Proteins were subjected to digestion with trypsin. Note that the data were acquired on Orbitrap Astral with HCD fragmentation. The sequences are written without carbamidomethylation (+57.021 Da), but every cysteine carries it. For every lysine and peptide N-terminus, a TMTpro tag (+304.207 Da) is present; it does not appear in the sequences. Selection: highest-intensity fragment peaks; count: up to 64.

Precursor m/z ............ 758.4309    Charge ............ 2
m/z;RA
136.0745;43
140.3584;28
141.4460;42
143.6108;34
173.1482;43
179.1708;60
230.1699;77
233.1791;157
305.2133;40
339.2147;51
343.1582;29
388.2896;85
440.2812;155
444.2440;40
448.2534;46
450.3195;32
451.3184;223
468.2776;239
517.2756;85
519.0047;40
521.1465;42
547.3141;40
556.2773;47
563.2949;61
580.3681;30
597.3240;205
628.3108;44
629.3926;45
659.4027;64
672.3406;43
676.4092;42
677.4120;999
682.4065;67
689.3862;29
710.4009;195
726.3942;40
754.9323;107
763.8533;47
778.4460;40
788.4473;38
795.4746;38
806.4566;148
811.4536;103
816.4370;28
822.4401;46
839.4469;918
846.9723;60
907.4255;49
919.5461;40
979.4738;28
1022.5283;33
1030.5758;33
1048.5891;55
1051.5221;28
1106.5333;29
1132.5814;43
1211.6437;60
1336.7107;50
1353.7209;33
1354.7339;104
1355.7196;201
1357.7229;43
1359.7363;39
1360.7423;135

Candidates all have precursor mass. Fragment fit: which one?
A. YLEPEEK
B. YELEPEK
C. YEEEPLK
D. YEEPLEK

B, sequence YELEPEK. In terms of matched b and y ions, the counts are 6 for A, 10 for B, 5 for C and 6 for D.

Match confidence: confident
Fragment matches:
136.0745  imm Y
305.2133  cleaved tag
440.2812  a1
451.3184  y1
468.2776  b1
580.3681  y2
597.3240  b2
659.4027  y3-H2O
677.4120  y3
682.4065  a3
710.4009  b3
788.4473  y4-H2O
806.4566  y4
811.4536  a4
839.4469  b4
919.5461  y5
1030.5758  y6-H2O
1048.5891  y6